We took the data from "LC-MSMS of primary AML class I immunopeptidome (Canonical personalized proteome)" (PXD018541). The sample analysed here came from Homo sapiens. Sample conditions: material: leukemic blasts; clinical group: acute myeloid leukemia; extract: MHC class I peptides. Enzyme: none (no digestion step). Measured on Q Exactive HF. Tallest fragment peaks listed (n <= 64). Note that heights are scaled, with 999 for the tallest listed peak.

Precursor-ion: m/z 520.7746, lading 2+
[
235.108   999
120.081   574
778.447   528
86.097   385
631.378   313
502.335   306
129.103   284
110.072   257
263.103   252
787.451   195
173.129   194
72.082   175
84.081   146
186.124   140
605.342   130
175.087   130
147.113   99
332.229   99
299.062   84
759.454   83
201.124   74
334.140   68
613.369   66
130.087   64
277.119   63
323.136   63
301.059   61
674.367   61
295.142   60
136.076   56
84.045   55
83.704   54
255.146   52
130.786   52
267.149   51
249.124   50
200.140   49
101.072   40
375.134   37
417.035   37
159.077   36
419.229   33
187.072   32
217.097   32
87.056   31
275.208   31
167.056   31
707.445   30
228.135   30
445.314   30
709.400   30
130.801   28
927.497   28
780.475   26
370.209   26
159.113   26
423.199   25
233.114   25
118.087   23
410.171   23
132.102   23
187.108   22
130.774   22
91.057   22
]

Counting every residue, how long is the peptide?
Number of residues: 9.

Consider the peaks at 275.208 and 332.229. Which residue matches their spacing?
For a gap of 57.021, the match is glycine (G), with residue mass 57.021.

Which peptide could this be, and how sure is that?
{"DFFEGIGKK": "secure, 99%"}

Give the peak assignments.
Imm-E-H2O 84.045
Imm-K-NH3 84.081
Imm-L/I 86.097
Imm-F 120.081
y1-H2O 129.103
y1-NH3 130.087
y1 147.113
internal-EG-CO 159.077
internal-GK 186.124
internal-EG 187.072
internal-GIG 228.135
a2 235.108
internal-FE-CO 249.124
b2 263.103
internal-FF-CO 267.149
y2 275.208
internal-FE 277.119
internal-FF 295.142
y3 332.229
internal-FEG 334.140
b3 410.171
y4 445.314
y5 502.335
y6-H2O 613.369
y6 631.378
y7 778.447

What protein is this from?
Transcription factor Gibbin (AHDC1, Q5TGY3), residues 693 to 701.